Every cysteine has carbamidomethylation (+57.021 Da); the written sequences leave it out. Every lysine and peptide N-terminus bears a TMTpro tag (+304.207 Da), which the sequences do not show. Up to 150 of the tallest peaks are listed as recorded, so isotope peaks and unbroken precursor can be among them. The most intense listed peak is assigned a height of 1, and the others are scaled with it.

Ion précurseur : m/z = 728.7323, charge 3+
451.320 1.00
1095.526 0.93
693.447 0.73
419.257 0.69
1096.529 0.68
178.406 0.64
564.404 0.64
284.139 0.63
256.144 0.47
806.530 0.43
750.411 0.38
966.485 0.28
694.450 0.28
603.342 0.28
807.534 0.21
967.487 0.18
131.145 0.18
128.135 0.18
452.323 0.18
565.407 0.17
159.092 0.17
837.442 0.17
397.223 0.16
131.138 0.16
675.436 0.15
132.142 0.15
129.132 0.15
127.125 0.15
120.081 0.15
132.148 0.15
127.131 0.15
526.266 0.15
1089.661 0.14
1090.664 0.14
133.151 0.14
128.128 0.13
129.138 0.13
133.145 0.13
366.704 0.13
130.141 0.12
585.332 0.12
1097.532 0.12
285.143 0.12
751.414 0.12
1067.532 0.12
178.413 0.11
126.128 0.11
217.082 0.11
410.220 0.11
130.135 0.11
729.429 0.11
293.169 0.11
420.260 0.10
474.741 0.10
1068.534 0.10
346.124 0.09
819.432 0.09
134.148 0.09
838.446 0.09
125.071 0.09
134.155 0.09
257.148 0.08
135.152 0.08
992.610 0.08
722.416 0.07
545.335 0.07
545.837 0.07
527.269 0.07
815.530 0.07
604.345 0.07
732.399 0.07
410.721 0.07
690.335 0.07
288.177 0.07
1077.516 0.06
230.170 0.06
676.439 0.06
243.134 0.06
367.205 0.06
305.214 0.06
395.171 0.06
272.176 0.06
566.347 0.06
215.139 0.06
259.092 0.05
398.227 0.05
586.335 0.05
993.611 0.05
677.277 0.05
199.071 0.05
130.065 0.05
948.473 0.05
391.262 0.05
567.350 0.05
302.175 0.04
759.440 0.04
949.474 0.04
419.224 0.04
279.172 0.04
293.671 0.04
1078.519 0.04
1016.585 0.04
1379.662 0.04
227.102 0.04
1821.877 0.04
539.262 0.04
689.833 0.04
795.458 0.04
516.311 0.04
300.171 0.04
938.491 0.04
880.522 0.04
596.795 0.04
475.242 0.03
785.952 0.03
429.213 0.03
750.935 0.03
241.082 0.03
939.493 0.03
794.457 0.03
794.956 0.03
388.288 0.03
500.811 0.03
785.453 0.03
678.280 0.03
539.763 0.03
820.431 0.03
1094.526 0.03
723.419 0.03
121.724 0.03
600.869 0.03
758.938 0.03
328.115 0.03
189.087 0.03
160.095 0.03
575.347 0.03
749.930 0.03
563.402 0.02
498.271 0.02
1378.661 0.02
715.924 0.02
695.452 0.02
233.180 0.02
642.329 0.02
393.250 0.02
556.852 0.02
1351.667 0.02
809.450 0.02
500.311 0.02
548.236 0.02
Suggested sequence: NPSFSEEPWLEIK - very strong
Chemical formula: C89[13C]14H156N18[15N]4O29
Calculated monoisotopic mass: 2183.1760 Da
Matched intensity: 83%
Organism: Homo sapiens
Fragment assignments: 451.320 [y(1)], 1095.526 [b(7)], 693.447 [y(3)], 419.257 [b(1)], 1096.529 [b(7) 13C], 564.404 [y(2)], 284.139 [internal PW], 256.144 [internal PW-CO], 806.530 [y(4)], 750.411 [b(4)], 966.485 [b(6)], 694.450 [y(3) 13C], 603.342 [b(3)], 807.534 [y(4) 13C], 967.487 [b(6) 13C], 131.145 [reporter], 128.135 [reporter], 452.323 [y(1) 13C], 565.407 [y(2) 13C], 159.092 [W immonium], 837.442 [b(5)], 397.223 [internal PWL], 131.138 [reporter], 675.436 [y(3)-H2O], 132.142 [reporter], 129.132 [reporter], 127.125 [reporter], 120.081 [F immonium], 132.148 [reporter], 127.131 [reporter], 526.266 [internal EPWL], 1089.661 [y(6)], 1090.664 [y(6) 13C], 133.151 [reporter], 128.128 [reporter], 129.138 [reporter], 133.145 [reporter], 130.141 [reporter], 585.332 [b(3)-H2O], 1097.532 [b(7) 13C2], 285.143 [internal PW 13C], 751.414 [b(4) 13C], 1067.532 [a(7)], 126.128 [reporter], 217.082 [internal SE], 130.135 [reporter], 420.260 [b(1) 13C], 1068.534 [a(7) 13C], 346.124 [internal SEE], 819.432 [b(5)-H2O], 134.148 [reporter], 838.446 [b(5) 13C], 134.155 [reporter], 257.148 [internal PW-CO 13C], 135.152 [reporter], 992.610 [y(5)], 722.416 [a(4)], 545.335 [y(6)^2], 545.837 [y(6)^2 13C], 527.269 [internal EPWL 13C], 604.345 [b(3) 13C], 732.399 [b(4)-H2O], 1077.516 [b(7)-H2O], 676.439 [y(3)-H2O 13C], 243.134 [internal LE], 305.214 [cleaved tag], 272.176 [internal WL-CO], 215.139 [internal LE-CO], 259.092 [internal EE], 398.227 [internal PWL 13C], 586.335 [b(3)-H2O 13C], 993.611 [y(5) 13C], 677.277 [internal PSFSEE], 199.071 [internal SE-H2O], 948.473 [b(6)-H2O], 391.262 [a(1)], 949.474 [b(6)-H2O 13C], 1078.519 [b(7)-H2O 13C], 1379.662 [b(9) 13C], 227.102 [internal EP], 516.311 [b(2)], 300.171 [internal WL], 938.491 [a(6)], 429.213 [internal WLE], 241.082 [internal EE-H2O], 939.493 [a(6) 13C], 678.280 [internal PSFSEE 13C], 820.431 [b(5)-H2O 13C], 723.419 [a(4) 13C], 328.115 [internal SEE-H2O], 189.087 [internal SE-CO], 160.095 [W immonium 13C], 575.347 [a(3)], 1378.661 [b(9)], 695.452 [y(3) 13C2], 809.450 [a(5)], 548.236 [internal PSFSE]

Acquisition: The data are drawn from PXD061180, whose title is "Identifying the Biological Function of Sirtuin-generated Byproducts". The sample material stems from Homo sapiens. The sample: strain: HCT116; material: cell lysate; extract: soluble fraction after 48-58 °C heat gradient; multiplexed treatments: water control, O-acetyl-ADP-ribose, ADP-ribose, nicotinamide, NAD, AMP (1 mM each). Cleavage enzyme: trypsin. MS2 spectra: HCD, acquired on Orbitrap Fusion Lumos.